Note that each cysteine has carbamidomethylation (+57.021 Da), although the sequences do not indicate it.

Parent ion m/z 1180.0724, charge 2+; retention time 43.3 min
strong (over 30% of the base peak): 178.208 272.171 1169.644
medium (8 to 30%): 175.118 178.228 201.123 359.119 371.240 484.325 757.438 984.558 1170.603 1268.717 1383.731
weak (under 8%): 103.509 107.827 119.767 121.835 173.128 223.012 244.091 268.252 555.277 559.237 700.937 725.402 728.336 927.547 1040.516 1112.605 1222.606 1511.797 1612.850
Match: TVQDDMGTQDVGQGGICILVPR (confidence 0.99)
Modified residues: only the fixed ones
Mass error: -0.2 ppm
Explained intensity: 74%
Backbone bonds with an ion: 14 of 21
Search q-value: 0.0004
Measured neutral mass: 2358.130 Da
Residues the ladder does not order: T1-V2, Q3-D5, M6-G7, G12-Q13, G15-I16, C17-I18
Peak identities:
y(2)+	272.171
y(11)+	1169.644
y(13)+	1383.731
y(9)+	984.558
y(12)+	1268.717
y(4)+	484.325
y(3)+	371.240
y(6)+	757.438
int QDD	359.119
b(2)+	201.123
y(1)+	175.118
y(8)+	927.547
int QD	244.091
b(5)+	559.237
a(2)+	173.128
y(15)+	1612.850
y(14)+	1511.797

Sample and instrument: Conditions of this sample: run type: standard; material: synthetic tryptic peptide pool. Precursors were fragmented using HCD; instrument: Orbitrap Fusion ETD. These are synthetic peptides, not a digest.